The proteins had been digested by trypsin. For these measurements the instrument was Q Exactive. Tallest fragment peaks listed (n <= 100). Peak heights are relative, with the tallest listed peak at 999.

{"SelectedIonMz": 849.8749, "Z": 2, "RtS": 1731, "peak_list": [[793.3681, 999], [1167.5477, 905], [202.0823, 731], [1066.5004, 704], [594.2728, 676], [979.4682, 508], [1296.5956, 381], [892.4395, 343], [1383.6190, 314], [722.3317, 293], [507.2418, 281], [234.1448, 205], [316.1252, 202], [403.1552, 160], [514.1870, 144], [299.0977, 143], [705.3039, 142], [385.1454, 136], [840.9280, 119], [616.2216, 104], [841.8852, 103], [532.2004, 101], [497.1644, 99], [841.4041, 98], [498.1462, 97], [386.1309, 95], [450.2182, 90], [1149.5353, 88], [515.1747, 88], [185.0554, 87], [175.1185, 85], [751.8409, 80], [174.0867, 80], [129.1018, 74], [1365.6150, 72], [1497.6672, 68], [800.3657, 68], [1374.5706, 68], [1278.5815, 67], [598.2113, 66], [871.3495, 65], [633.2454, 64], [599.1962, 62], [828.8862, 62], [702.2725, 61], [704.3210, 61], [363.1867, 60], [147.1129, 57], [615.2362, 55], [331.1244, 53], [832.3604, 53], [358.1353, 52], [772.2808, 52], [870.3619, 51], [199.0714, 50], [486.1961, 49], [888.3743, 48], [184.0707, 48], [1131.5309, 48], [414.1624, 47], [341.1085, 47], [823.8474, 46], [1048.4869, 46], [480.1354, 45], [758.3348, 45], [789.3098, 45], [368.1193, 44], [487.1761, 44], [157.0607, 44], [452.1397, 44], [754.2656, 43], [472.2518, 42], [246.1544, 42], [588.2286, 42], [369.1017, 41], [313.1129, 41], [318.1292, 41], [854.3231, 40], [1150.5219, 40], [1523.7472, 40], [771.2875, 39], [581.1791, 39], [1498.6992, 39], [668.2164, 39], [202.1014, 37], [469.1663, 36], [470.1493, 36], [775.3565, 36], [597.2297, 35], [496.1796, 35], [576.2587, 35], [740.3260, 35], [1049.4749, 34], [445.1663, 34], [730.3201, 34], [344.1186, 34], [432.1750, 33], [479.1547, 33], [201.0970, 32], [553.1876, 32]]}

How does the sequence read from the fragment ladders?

Charge 2+ and m/z 849.8749 put the neutral mass of the precursor at 1697.735 Da.

In the y series, reading runs from the C-terminus and begins at water plus a proton (19.018):
y1 147.1129: +128.0951 = K
y2 234.1448: +87.0319 = S
y3 363.1867: +129.0419 = E
y4 450.2182: +87.0315 = S
y5 507.2418: +57.0236 = G
y6 594.2728: +87.0310 = S
y7 722.3317: +128.0589 = Q
y8 793.3681: +71.0364 = A
y9 892.4395: +99.0714 = V
y10 979.4682: +87.0287 = S
y11 1066.5004: +87.0322 = S
y12 1167.5477: +101.0473 = T
y13 1296.5956: +129.0479 = E
y14 1383.6190: +87.0234 = S
y15 1497.6672: +114.0482 = N
Subtracting the last y ion from MH+: 201.08 = possibly N + S

Starting from a proton (1.007), the b series reads from the N-terminus:
b2 202.0823: +201.0750 = possibly N + S
b3 316.1252: +114.0429 = N
b4 403.1552: +87.0300 = S
b5 532.2004: +129.0452 = E
b6 633.2454: +101.0450 = T

Putting the steps together: (201.0750 Da)NSETSSVAQSGSESK. This is not a full sequence.

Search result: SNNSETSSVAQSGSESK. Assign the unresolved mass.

201.0750 = SN (calculated 201.075)
The peptide's calculated mass is 1697.734 Da.

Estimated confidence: 99%
Peak assignments: 129.1018 is y1-H2O; 147.1129 is y1; 174.0867 is a2; 184.0707 is b2-H2O; 185.0554 is b2-NH3; 202.0823 is b2; 234.1448 is y2; 299.0977 is b3-NH3; 313.1129 is internal-NSE-H2O; 316.1252 is b3; 318.1292 is internal-SET; 331.1244 is internal-NSE; 363.1867 is y3; 385.1454 is b4-H2O; 386.1309 is b4-NH3; 403.1552 is b4; 432.1750 is internal-NSET; 445.1663 is internal-NNSE; 450.2182 is y4; 507.2418 is y5; 514.1870 is b5-H2O; 515.1747 is b5-NH3; 532.2004 is b5; 576.2587 is y6-H2O; 594.2728 is y6; 615.2362 is b6-H2O; 616.2216 is b6-NH3; 633.2454 is b6; 702.2725 is b7-H2O; 704.3210 is y7-H2O; 705.3039 is y7-NH3; 722.3317 is y7; 740.3260 is y15-H2O(2+); 775.3565 is y8-H2O; 793.3681 is y8; 888.3743 is b9-H2O; 892.4395 is y9; 979.4682 is y10; 1048.4869 is y11-H2O; 1049.4749 is y11-NH3; 1066.5004 is y11; 1149.5353 is y12-H2O; 1150.5219 is y12-NH3; 1167.5477 is y12; 1278.5815 is y13-H2O; 1296.5956 is y13; 1365.6150 is y14-H2O; 1383.6190 is y14; 1497.6672 is y15